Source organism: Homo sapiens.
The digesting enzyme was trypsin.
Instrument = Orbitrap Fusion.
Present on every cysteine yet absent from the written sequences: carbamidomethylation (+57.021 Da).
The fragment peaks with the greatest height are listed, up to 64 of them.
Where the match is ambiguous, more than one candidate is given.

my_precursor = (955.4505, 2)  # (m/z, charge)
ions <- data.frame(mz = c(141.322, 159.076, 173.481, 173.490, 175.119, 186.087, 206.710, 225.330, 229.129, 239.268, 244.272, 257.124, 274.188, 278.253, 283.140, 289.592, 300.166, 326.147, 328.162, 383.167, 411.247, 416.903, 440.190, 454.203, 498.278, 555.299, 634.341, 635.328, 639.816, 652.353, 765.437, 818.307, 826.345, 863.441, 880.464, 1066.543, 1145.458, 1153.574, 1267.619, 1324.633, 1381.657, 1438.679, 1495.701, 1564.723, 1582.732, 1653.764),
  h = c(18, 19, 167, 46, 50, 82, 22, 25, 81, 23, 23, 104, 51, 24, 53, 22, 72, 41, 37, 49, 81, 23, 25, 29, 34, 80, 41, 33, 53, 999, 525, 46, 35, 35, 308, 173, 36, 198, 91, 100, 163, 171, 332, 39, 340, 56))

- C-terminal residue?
  It is arginine (R).

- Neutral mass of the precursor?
  Take the m/z, subtract 1.00728, multiply what remains by 2, and you get 1908.886 Da.

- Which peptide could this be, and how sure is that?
  AGGAASGGGGNSWDLPGSHVR - firm, 99%

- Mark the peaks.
  159.076 is int. AS | 175.119 is y1 | 186.087 is b3 | 229.129 is a4 | 257.124 is b4 | 274.188 is y2 | 300.166 is a5 | 328.162 is b5 | 411.247 is y3 | 454.203 is b7-H2O | 498.278 is y4 | 555.299 is y5 | 634.341 is y6-H2O | 635.328 is y6-NH3 | 652.353 is y6 | 765.437 is y7 | 826.345 is b12-H2O | 863.441 is y8-NH3 | 880.464 is y8 | 1066.543 is y9 | 1145.458 is b14 | 1153.574 is y10 | 1267.619 is y11 | 1324.633 is y12 | 1381.657 is y13 | 1438.679 is y14 | 1495.701 is y15 | 1564.723 is y16-H2O | 1582.732 is y16 | 1653.764 is y17

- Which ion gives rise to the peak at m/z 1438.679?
  At m/z 1438.679: y14, corresponding to the last 14 residues (GGGNSWDLPGSHVR), charge 1+.

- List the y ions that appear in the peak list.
  y1, y2, y3, y4, y5, y6, y7, y8, y9, y10, y11, y12, y13, y14, y15, y16 and y17.

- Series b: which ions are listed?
  b3, b4, b5 and b14.

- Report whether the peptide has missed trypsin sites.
  It has none.